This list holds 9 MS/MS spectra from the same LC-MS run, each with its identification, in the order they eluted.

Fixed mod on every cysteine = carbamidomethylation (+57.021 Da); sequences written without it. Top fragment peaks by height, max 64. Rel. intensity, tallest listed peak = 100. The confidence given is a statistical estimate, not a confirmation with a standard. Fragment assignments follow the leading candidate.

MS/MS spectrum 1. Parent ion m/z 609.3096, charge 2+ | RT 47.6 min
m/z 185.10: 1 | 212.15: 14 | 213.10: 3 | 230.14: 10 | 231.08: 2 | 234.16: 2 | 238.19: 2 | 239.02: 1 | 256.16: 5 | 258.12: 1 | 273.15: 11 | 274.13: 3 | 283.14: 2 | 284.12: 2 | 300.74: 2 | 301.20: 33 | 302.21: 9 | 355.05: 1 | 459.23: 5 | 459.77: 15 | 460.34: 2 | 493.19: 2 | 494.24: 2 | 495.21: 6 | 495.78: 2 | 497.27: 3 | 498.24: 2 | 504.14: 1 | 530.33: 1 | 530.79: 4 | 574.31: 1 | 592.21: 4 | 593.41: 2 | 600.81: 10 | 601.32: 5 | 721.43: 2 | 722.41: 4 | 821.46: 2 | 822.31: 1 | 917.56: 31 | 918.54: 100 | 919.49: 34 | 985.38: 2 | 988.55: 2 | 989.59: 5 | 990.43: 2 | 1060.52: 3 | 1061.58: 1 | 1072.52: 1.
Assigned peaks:
234.16,y2
721.43,y6
917.56,y8
459.23,y8²⁺
230.14,b3
301.20,b4
497.27,b6
212.15,b3-H2O
283.14,b4-H2O
273.15,a4
Interpretation: ASAAPVIDCVSK
Reliability: near certain
Modified residues: only the fixed ones
Calculated monoisotopic mass: 1216.6122 Da
Explained intensity: 31%
Source protein: Large ribosomal subunit protein uL15/eL18 domain-containing protein (AB1Y20_011636, A0AB34IIM4)
Taxon: Prymnesium parvum
Observed mass: 1216.605 Da

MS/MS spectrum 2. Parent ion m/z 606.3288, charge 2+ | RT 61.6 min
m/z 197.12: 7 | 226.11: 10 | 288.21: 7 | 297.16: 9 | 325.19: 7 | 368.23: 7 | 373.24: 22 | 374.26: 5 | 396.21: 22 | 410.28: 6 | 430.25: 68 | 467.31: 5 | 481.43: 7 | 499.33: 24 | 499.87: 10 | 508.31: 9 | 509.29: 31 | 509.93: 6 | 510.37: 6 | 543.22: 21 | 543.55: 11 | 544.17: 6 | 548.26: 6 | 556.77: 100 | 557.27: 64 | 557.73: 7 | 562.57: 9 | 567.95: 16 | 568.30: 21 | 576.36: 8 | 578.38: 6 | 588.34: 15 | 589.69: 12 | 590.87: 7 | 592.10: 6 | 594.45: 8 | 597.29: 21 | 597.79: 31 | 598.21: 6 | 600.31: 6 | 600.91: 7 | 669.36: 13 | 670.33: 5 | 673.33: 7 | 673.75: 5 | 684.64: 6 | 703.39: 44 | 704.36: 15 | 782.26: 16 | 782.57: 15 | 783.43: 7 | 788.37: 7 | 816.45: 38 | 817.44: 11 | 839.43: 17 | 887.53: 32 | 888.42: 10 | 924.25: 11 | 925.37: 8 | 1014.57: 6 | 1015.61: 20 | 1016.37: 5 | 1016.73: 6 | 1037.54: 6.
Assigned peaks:
373.24,y3
430.25,y4
543.22,y5
703.39,y6
816.45,y7
887.53,y8
1015.61,y9
508.31,y9²⁺
556.77,y10²⁺
197.12,b2
325.19,b3
396.21,b4
509.29,b5
669.36,b6
782.57,b7
839.43,b8
1037.54,b10
499.33,y9-H2O²⁺
297.16,a3
368.23,a4
597.79,precursor-H2O²⁺
374.26,y3 iso1
670.33,b6 iso1
704.36,y6 iso1
783.43,b7 iso1
817.44,y7 iso1
888.42,y8 iso1
Interpretation: VPQALCIGPTR
Reliability: near certain
Modified residues: only the fixed ones
Calculated monoisotopic mass: 1210.6492 Da
Explained intensity: 61%
Source protein: RNA helicase (AB1Y20_022348, A0AB34JFY1)
Taxon: Prymnesium parvum
Observed mass: 1210.643 Da

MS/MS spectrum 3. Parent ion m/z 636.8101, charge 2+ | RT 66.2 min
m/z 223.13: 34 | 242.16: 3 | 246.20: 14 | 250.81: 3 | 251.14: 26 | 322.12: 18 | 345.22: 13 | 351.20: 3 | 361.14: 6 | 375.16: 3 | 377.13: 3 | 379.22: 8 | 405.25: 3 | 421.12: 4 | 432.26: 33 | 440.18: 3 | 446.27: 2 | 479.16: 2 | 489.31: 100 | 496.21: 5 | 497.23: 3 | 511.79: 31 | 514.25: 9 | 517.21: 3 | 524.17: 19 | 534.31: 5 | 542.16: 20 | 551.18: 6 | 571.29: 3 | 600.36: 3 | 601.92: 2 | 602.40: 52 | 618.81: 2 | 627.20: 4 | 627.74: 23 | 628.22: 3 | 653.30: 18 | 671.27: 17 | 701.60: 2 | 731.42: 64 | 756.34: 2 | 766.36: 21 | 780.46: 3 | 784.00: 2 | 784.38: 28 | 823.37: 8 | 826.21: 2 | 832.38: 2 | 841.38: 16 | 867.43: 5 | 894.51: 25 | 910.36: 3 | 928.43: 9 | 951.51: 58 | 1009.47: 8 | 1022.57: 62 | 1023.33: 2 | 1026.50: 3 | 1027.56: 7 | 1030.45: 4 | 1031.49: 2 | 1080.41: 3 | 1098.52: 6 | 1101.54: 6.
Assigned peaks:
246.20,y2
345.22,y3
432.26,y4
489.31,y5
602.40,y6
731.42,y7
894.51,y8
951.51,y9
1022.57,y10
511.79,y10²⁺
251.14,b2
322.12,b3
379.22,b4
542.16,b5
671.27,b6
784.38,b7
841.38,b8
928.43,b9
1027.56,b10
1098.52,b11
361.14,b4-H2O
524.17,b5-H2O
653.30,b6-H2O
766.36,b7-H2O
823.37,b8-H2O
910.36,b9-H2O
1009.47,b10-H2O
223.13,a2
351.20,a4
514.25,a5
756.34,a7
627.74,precursor-H2O²⁺
Interpretation: SYAGYELGSVAR
Reliability: near certain
Modified residues: none
Calculated monoisotopic mass: 1271.6146 Da
Explained intensity: 88%
Source protein: Uncharacterized protein (AB1Y20_014688, A0AB34IBK7)
Taxon: Prymnesium parvum
Observed mass: 1271.606 Da

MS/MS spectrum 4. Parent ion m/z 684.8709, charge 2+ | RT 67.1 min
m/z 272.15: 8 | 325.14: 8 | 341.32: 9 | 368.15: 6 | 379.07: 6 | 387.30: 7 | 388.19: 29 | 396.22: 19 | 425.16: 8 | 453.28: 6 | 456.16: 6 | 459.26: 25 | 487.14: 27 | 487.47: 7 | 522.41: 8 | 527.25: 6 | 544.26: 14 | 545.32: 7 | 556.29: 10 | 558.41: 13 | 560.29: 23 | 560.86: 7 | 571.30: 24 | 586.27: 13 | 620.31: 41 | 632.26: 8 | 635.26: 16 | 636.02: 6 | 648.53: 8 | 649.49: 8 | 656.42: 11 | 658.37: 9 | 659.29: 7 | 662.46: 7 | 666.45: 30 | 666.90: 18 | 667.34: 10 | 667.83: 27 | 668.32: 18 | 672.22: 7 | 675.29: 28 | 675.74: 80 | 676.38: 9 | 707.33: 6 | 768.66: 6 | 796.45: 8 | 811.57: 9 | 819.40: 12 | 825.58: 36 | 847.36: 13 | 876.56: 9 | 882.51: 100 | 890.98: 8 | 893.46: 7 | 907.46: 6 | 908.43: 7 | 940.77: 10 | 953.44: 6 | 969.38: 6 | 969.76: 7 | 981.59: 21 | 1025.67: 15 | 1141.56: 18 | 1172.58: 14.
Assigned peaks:
459.26,y5
558.41,y6
825.58,y9
882.51,y10
981.59,y11
1141.56,y12
571.30,y12²⁺
487.14,b4
544.26,b5
811.57,b8
527.25,b5-NH3
893.46,b9-NH3
953.44,a10
388.19,b3 or y4
675.74,precursor-H2O²⁺
545.32,b5 iso1
Interpretation: LNCVGPAVVAAAAR
Reliability: near certain
Modified residues: only the fixed ones
Calculated monoisotopic mass: 1367.7344 Da
Explained intensity: 44%
Source protein: RmlD-like substrate binding domain-containing protein (AB1Y20_015939, A0AB34JY56)
Taxon: Prymnesium parvum
Observed mass: 1367.727 Da

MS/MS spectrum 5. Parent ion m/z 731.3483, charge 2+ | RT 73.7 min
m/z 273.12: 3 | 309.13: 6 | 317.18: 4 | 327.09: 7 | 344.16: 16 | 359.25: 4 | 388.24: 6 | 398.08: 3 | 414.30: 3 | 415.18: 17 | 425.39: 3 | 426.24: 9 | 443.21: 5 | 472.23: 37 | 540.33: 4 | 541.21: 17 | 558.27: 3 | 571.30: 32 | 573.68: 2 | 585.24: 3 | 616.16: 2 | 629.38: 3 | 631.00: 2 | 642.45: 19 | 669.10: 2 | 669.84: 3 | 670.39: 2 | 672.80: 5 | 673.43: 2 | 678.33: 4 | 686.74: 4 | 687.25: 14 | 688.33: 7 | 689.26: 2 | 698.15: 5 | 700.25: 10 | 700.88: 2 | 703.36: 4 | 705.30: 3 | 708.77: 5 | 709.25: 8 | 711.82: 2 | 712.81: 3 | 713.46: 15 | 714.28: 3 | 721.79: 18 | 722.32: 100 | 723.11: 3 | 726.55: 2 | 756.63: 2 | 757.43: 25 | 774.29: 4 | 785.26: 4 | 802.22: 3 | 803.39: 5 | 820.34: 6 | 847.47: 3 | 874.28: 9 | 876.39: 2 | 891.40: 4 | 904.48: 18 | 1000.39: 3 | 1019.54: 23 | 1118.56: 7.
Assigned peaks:
359.25,y3
571.30,y5
642.45,y6
757.43,y7
904.48,y8
1019.54,y9
1118.56,y10
344.16,b3
443.21,b4
558.27,b5
705.30,b6
820.34,b7
891.40,b8
327.09,b3-NH3
426.24,b4-NH3
540.33,b5-H2O
541.21,b5-NH3
687.25,b6-H2O
803.39,b7-NH3
874.28,b8-NH3
415.18,a4
722.32,precursor-H2O²⁺
Interpretation: QSQVDFDAPDLAR
Reliability: near certain
Modified residues: none
Calculated monoisotopic mass: 1460.6896 Da
Explained intensity: 62%
Source protein: JmjC domain-containing protein (AB1Y20_004738, A0AB34IXC6)
Taxon: Prymnesium parvum
Observed mass: 1460.682 Da

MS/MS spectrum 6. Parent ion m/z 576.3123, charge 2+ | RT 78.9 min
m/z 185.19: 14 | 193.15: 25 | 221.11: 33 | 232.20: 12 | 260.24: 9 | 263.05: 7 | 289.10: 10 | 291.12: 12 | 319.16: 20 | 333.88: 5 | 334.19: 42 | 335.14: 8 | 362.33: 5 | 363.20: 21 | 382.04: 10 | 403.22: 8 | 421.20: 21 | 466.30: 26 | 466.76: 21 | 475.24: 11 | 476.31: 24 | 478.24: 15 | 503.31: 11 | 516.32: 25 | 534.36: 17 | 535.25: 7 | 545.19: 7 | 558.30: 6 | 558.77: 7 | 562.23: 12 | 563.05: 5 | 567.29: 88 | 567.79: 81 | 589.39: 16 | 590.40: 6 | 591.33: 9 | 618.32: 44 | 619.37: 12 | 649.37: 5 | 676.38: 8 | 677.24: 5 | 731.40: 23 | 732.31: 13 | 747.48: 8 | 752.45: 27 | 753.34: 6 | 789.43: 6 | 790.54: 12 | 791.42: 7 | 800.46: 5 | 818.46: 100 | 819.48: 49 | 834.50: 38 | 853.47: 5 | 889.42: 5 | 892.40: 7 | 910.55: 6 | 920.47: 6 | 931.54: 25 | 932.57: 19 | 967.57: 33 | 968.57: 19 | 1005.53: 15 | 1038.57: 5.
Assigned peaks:
232.20,y2
363.20,y3
476.31,y4
589.39,y5
752.45,y6
853.47,y7
910.55,y8
967.57,y9
1038.57,y10
185.19,b2
676.38,b7
789.43,b8
920.47,b9
567.29,precursor-H2O²⁺
590.40,y5 iso1
753.34,y6 iso1
968.57,y9 iso1
Interpretation: LAGGTYILMGR
Reliability: near certain
Modified residues: none
Calculated monoisotopic mass: 1150.6169 Da
Explained intensity: 26%
Source protein: Uncharacterized protein (AB1Y20_012737, A0AB34ILH2)
Taxon: Prymnesium parvum
Observed mass: 1150.610 Da

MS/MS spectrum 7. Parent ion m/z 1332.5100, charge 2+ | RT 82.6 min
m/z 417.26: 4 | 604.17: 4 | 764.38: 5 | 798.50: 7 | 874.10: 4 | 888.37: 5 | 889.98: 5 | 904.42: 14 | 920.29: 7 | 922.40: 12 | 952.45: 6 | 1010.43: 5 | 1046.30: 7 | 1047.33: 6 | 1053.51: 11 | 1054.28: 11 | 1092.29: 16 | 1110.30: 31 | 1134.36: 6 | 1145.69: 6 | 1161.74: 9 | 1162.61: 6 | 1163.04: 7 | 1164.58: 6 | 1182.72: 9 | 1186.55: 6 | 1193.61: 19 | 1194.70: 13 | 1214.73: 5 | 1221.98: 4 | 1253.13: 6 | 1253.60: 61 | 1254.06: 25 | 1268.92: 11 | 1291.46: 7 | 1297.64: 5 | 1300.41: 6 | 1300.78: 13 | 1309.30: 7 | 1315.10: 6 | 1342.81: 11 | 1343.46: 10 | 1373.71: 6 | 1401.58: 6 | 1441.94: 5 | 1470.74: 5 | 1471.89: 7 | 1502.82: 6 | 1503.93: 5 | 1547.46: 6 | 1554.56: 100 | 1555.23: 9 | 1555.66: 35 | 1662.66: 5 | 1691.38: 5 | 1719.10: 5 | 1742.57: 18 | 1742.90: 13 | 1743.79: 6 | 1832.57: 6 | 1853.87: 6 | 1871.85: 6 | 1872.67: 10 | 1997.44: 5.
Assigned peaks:
798.50,y6
1053.51,y9
1182.72,y10
1342.81,y11
1554.56,y13
1742.57,y15
1871.85,y16
1253.60,y22²⁺
922.40,b9
1110.30,b11
1164.58,y10-H2O
1853.87,y16-H2O
904.42,b9-H2O
1092.29,b11-H2O
Interpretation: ASPM[Oxidation]GDM[Oxidation]AEGMPDCEGPTMYDLEK
Reliability: very likely
Modified residues: oxidation on M4 and oxidation on M7
Calculated monoisotopic mass: 2663.0206 Da
Explained intensity: 44%
Source protein: Uncharacterized protein (AB1Y20_000961, A0AB34KAM7)
Taxon: Prymnesium parvum
Observed mass: 2663.005 Da

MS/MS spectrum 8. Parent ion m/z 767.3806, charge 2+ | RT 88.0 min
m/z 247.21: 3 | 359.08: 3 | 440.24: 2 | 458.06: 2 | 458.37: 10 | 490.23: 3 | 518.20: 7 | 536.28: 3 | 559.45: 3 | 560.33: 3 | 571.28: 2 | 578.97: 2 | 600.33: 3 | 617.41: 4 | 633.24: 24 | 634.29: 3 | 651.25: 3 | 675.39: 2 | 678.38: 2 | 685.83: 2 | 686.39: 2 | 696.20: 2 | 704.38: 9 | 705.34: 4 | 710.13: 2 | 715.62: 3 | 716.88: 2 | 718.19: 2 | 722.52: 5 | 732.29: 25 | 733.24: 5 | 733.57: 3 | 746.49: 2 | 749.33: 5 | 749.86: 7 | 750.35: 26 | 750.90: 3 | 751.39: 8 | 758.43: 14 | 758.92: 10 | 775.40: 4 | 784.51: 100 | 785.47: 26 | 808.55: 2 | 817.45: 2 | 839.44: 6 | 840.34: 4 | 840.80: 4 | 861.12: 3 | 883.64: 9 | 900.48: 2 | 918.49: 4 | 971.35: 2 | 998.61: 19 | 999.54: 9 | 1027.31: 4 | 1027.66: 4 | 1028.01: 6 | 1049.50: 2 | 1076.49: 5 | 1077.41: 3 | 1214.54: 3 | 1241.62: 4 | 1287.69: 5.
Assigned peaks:
458.37,y4
559.45,y5
784.51,y7
883.64,y8
998.61,y9
1241.62,y11
536.28,b4
651.25,b5
750.35,b6
1076.49,b9
440.24,y4-H2O
518.20,b4-H2O
633.24,b5-H2O
732.29,b6-H2O
758.43,precursor-H2O²⁺
733.24,b6-H2O iso1
785.47,y7 iso1
999.54,y9 iso1
1077.41,b9 iso1
Interpretation: EYGWDVPQTPTLK
Reliability: near certain
Modified residues: none
Calculated monoisotopic mass: 1532.7511 Da
Explained intensity: 65%
Source protein: thioredoxin-disulfide reductase (NADPH) (AB1Y20_021600, A0AB34JJ53)
Taxon: Prymnesium parvum
Observed mass: 1532.747 Da

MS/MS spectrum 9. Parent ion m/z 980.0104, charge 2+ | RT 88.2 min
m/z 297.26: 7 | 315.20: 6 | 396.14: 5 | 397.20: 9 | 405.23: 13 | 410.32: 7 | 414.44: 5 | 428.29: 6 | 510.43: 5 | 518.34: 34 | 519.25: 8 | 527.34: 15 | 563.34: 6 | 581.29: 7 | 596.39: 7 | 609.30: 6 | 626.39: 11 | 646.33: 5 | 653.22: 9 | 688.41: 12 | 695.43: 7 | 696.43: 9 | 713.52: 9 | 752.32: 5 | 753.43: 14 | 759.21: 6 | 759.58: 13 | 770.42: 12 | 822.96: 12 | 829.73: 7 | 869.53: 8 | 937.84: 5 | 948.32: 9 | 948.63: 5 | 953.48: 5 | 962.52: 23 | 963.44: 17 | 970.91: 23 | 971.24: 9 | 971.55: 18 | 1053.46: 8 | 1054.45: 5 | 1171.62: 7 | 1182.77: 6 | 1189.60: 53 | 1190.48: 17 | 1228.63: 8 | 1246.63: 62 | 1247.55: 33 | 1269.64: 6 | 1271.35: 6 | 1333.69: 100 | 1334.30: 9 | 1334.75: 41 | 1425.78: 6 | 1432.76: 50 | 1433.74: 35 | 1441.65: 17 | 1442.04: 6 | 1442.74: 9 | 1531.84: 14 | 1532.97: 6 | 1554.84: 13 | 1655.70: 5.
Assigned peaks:
405.23,y3
518.34,y4
688.41,y6
759.58,y7
1189.60,y11
1246.63,y12
1333.69,y13
1432.76,y14
1531.84,y15
822.96,y16²⁺
315.20,b3
428.29,b4
527.34,b5
626.39,b6
713.52,b7
770.42,b8
1053.46,b11
1441.65,b15
1554.84,b16
1171.62,y11-H2O
1228.63,y12-H2O
297.26,b3-H2O
410.32,b4-H2O
510.43,b5-NH3
609.30,b6-NH3
695.43,b7-H2O
696.43,b7-NH3
752.32,b8-H2O
753.43,b8-NH3
970.91,precursor-H2O²⁺
519.25,y4 iso1
1054.45,b11 iso1
1190.48,y11 iso1
1247.55,y12 iso1
1433.74,y14 iso1
1532.97,y15 iso1
Interpretation: LNSLVVSGPEGM[Oxidation]AGILTER
Reliability: near certain
Modified residues: oxidation on M12
Calculated monoisotopic mass: 1958.0143 Da
Explained intensity: 72%
Source protein: CBS domain-containing protein (AB1Y20_022594, A0AB34JGP7)
Taxon: Prymnesium parvum
Observed mass: 1958.006 Da

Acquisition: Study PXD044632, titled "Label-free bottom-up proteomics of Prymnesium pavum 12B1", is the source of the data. The sample is from Prymnesium parvum. Conditions of this sample: strain: 12B1; material: lyophilized cell pellet; extract: tryptic peptides (urea/SDS lysate). Digest: trypsin. Instrument: Orbitrap Fusion; fragmentation: CID. Fragment m/z values are accurate only to about 0.5.